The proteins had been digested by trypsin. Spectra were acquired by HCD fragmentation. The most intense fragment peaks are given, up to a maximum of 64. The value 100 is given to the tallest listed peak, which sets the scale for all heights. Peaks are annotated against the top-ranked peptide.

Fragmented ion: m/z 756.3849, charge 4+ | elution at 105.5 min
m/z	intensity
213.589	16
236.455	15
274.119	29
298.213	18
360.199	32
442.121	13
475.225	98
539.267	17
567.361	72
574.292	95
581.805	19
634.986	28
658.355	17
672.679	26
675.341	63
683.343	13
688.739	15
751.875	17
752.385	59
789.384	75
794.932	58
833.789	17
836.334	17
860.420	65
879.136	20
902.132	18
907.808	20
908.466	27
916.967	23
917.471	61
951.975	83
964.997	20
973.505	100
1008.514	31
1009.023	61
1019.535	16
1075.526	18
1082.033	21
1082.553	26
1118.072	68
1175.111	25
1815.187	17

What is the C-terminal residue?
Arginine (R).

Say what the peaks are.
274.12 a2 | 360.20 y3 | 475.23 y4 | 574.29 y5 | 634.99 b15^3+ | 672.68 b16^3+ | 675.34 y6 | 751.88 p-H2O^4+ | 789.38 y7 | 794.93 y14^2+ | 836.33 b6 | 860.42 y8 | 907.81 y23^3+ | 916.97 y16^2+ | 951.98 b15^2+ | 965.00 y17-NH3^2+ | 973.51 y17^2+ | 1008.51 b16^2+ | 1009.02 b16^2+ iso1

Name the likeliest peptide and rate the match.
- DWSHYFKIIEDLRAQIFANTVDNAR | almost certain

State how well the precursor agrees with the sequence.
m/z (calc) = 756.3847; error = +0.3 ppm.

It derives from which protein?
Keratin, type I cytoskeletal 18 (KRT18, P05783), residues 125 to 149.

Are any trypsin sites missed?
2 missed, following K7 and R13.

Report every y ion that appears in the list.
y3, y4, y5, y6, y7, y8, y14, y16, y17 and y23.